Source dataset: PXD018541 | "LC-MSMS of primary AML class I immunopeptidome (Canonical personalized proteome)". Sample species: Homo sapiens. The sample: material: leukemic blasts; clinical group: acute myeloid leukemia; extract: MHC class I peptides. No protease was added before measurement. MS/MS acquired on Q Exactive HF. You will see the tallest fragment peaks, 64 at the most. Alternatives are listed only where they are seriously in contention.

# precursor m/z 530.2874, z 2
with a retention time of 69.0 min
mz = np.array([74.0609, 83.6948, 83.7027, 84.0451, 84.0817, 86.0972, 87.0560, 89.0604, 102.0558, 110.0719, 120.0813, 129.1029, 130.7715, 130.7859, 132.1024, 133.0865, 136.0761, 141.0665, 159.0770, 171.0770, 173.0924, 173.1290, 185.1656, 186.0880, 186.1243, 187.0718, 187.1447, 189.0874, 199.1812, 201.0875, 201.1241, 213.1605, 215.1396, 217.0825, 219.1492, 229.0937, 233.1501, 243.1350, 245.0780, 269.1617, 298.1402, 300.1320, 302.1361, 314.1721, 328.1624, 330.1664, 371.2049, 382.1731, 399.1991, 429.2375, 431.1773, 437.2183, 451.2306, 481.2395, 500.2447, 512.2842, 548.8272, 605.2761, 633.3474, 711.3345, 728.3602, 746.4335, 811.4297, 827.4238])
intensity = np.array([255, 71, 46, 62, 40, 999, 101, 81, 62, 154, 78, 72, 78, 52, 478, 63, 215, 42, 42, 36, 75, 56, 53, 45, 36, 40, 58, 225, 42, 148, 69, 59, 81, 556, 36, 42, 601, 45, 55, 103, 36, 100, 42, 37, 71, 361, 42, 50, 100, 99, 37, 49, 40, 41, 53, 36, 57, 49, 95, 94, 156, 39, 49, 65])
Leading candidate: SELVANNVTL
Certainty: secure
Modified residues: none | Formula: C45H78N12O17 | Precursor mass error: -0.5 ppm | Share of listed intensity explained: 67% | Protein match: Lamina-associated polypeptide 2, isoform alpha (TMPO, P42166) | Taxon: Homo sapiens | Measured neutral mass: 1058.560 Da | Stretches of unproven order: S1-E2, A5-N7
Ions assigned:
immonium T	74.0609
immonium E-H2O	84.0451
immonium L/I	86.0972
immonium N	87.0560
immonium E	102.0558
y1	132.1024
internal VT-CO	173.1290
internal LV-CO	185.1656
internal AN	186.0880
a2	189.0874
internal VT	201.1241
internal LV	213.1605
y2-H2O	215.1396
b2	217.0825
internal NN	229.0937
y2	233.1501
internal EL	243.1350
internal ANN	300.1320
internal NNV	328.1624
b3	330.1664
internal VANN	399.1991
b4	429.2375
b7-NH3	711.3345
b7	728.3602
b8	827.4238